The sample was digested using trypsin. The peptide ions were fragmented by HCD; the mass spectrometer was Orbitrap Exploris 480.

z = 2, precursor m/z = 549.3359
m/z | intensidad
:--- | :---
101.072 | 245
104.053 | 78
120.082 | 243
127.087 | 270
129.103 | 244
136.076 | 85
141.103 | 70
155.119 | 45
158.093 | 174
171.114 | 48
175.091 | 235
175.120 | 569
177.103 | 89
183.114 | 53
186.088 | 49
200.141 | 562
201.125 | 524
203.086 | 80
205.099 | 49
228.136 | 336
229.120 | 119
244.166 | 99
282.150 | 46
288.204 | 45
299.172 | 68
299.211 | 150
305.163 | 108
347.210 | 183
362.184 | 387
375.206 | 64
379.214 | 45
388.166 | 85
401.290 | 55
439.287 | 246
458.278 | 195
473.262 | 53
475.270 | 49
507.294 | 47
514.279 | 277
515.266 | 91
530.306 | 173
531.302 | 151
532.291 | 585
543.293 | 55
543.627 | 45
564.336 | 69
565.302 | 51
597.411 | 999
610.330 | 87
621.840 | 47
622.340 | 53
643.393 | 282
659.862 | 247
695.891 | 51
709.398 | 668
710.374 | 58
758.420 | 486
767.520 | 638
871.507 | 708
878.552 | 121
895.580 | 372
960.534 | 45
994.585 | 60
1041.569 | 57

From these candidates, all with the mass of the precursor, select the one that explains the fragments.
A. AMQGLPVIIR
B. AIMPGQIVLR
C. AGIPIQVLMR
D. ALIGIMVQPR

Pick A, AMQGLPVIIR.

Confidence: 90%
Explained peaks:
597.411,y5+
767.520,y7+
175.120,y1+
895.580,y8+
101.072,imm Q
175.091,a2+
158.093,y1-NH3+
299.211,y5++
878.552,y8-NH3+
388.166,b4+
203.086,b2+
104.053,imm M
299.172,QGL internal
401.290,y3+
288.204,y2+
Likely also present: NIIDLGLNAR/2 at m/z 549.82, with b2+ 228.136, y5+ 530.306, y6+ 643.393, y7+ 758.420, y8+ 871.507